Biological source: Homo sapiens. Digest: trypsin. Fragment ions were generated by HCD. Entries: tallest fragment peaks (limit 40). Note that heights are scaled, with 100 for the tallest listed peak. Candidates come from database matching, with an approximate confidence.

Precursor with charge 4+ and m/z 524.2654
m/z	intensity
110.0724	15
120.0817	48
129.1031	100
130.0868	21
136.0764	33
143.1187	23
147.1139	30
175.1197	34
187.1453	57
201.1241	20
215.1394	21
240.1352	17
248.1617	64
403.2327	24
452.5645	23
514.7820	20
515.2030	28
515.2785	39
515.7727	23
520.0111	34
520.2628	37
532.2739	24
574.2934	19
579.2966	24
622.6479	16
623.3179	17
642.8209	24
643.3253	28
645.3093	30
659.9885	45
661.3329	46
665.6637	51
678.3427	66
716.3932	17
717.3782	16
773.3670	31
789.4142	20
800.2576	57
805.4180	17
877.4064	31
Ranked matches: {"VERMEQFQKEKEELDR": "99%"}
Modified residues: none
Chemical formula: C88H144N26O31S
Precursor error: +5.4 ppm
Matched intensity: 33%
Source protein: Hsp90 co-chaperone Cdc37 (CDC37, Q16543)
Location: 37-52
Precursor neutral mass: 2093.032 Da
Order not shown by the fragments: R3-E5, F7-E10, L14-D15
Fragment matches:
120.0817: Imm-F
175.1197: y1
201.1241: a2
403.2327: y3
514.7820: y8-18^2
520.0111: precursor-17^4
520.2628: precursor-17^4 isotope
532.2739: y4
579.2966: y9-17^2
622.6479: y14^3
645.3093: b5
665.6637: y15^3
717.3782: b11^2
773.3670: b6
789.4142: y6